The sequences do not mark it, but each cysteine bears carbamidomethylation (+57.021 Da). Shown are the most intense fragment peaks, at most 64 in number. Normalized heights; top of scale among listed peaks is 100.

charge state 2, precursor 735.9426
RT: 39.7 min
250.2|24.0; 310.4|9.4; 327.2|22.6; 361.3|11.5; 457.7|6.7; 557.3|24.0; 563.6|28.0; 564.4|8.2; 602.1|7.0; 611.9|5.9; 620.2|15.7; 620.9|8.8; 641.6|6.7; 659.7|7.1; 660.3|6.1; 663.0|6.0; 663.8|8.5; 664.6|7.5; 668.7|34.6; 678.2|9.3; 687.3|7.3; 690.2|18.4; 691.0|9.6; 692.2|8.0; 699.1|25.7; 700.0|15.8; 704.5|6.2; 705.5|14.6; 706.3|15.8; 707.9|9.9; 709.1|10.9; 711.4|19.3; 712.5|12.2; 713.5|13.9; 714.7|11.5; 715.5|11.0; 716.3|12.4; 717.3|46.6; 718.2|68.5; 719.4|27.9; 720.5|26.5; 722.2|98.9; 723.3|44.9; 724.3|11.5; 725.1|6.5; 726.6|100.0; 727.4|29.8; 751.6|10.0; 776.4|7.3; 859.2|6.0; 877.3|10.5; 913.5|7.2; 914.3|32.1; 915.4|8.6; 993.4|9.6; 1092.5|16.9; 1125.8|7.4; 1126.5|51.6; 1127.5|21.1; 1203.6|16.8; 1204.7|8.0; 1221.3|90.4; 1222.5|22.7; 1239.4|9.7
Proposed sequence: K[+6.0201]PLPDHVSIVEPK[+6.0201] 99%
Theoretical neutral mass: 1469.8645 Da | Matched intensity: 44% | Cleavages seen: 8 of 12 | Protein: Small ribosomal subunit protein uS3 (Rps3, P62908) | Residues: 202-214 | Organism: Mus musculus | Measured neutral mass: 1469.871 Da
Fragment annotation: 250.2 (y2) | 678.2 (y6) | 914.3 (y8) | 457.7 (y8(2+)) | 1126.5 (y10) | 563.6 (y10(2+)) | 1239.4 (y11) | 620.2 (y11(2+)) | 668.7 (y12(2+)) | 557.3 (b5) | 993.4 (b9) | 1092.5 (b10) | 1221.3 (b11) | 327.2 (b3-H2O) | 776.4 (b7-NH3) | 1203.6 (b11-H2O) | 726.6 (precursor-H2O(2+)) | 915.4 (y8 isotope) | 1127.5 (y10 isotope) | 1204.7 (b11-H2O isotope) | 1222.5 (b11 isotope)

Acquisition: Sample organism: Mus musculus. Experimental condition: strain: TtT/GF; material: cultured cells; silac mix: vehicle (light) and SB431542 TGFβ receptor I inhibitor (heavy); fraction: fraction 15. Protein digestion was performed with trypsin. Which instrument? LTQ Orbitrap. Low-resolution MS/MS; allow 0.5 m/z on fragment masses.